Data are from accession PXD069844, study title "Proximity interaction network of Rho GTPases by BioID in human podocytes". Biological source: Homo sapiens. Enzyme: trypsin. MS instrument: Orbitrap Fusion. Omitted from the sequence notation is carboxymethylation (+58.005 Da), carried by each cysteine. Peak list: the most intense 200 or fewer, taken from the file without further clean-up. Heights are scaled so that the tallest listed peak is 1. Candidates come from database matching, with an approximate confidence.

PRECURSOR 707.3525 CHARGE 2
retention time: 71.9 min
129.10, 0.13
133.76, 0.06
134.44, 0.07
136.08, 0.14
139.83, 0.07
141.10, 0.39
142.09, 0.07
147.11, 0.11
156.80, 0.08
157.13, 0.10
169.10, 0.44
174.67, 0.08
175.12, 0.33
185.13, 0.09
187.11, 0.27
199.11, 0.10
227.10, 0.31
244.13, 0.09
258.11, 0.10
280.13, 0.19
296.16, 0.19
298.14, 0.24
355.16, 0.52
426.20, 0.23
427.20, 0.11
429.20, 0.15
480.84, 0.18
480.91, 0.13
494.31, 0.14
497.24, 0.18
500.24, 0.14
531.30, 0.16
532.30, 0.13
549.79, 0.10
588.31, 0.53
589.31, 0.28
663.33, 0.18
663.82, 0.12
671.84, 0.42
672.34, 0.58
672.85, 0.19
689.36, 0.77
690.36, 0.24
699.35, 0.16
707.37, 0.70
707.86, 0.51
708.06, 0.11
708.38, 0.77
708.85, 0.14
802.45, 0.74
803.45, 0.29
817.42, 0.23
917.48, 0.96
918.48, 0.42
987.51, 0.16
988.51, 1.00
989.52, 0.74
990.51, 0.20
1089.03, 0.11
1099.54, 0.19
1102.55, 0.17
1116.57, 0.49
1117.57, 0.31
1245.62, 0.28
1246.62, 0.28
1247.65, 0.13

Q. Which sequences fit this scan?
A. APEQADLTGGALDR (prob. 0.99)

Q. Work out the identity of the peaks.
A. 175.12 is y1 +R | 531.30 is y5 | 588.31 is y6 +G | 689.36 is y7 +T | 802.45 is y8 +L | 917.48 is y9 +D | 988.51 is y10 +A | 1116.57 is y11 +Q | 1245.62 is y12 +E | 671.84 is y13^2 +P | 169.10 is b2 +AP | 298.14 is b3 +E | 426.20 is b4 +Q | 497.24 is b5 +A | 672.34 is y7-17 | 1099.54 is y11-17 | 549.79 is y11-18^2 | 663.33 is y13-17^2 | 280.13 is b3-18 | 141.10 is a2 | 199.11 is int(PE-28) | 227.10 is int(PE) | 258.11 is int(EQ) | 355.16 is int(PEQ) | 427.20 is b4 isotope | 589.31 is y6 isotope | 663.82 is y13-17^2 isotope | 690.36 is y7 isotope | 803.45 is y8 isotope | 918.48 is y9 isotope | 989.52 is y10 isotope | 990.51 is y10 2nd isotope | 1117.57 is y11 isotope | 1246.62 is y12 isotope